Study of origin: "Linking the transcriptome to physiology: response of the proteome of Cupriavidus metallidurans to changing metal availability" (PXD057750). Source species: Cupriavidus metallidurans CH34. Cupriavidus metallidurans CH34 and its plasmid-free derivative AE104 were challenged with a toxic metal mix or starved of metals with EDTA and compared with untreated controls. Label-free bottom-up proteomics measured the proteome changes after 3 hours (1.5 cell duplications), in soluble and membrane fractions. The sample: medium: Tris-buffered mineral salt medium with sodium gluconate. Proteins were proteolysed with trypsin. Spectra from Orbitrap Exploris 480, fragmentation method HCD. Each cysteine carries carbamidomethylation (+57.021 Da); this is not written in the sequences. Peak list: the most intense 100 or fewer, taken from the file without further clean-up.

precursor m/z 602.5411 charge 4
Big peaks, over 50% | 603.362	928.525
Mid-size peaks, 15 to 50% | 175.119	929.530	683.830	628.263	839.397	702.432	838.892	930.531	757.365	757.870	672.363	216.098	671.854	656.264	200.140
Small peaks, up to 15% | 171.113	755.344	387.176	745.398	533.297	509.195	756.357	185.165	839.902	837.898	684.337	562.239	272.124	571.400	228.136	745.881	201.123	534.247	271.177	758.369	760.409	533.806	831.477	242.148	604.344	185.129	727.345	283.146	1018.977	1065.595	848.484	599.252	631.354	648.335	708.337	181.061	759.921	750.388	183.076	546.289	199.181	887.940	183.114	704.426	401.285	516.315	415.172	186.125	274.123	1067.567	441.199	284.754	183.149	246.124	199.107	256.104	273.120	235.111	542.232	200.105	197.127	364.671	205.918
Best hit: SQGVDFVYFGGYHPEMGLLLR with a sodium ion in place of a proton (+21.982 Da); the site is not settled [fairly high, 90%]
From protein: Leucine/isoleucine/valine transporter subunit, periplasmic-binding component of ABC superfamily (livK1, Q1LKG9)
Residues: 220-240
Protein's organism: Cupriavidus metallidurans
Observed mass: 2406.135 Da
What each peak is: 175.119 y1, 216.098 b2, 271.177 y2-17, 273.120 b3, 401.285 y3, 415.172 int. GGYH, 509.195 b5, 533.297 y9(2+), 571.400 y5, 656.264 b6, 671.854 y12(2+), 702.432 y6, 745.398 y13(2+), 755.344 b7, 831.477 y7, 928.525 y8, 929.530 y8 M+1, 930.531 y8 M+2, 1065.595 y9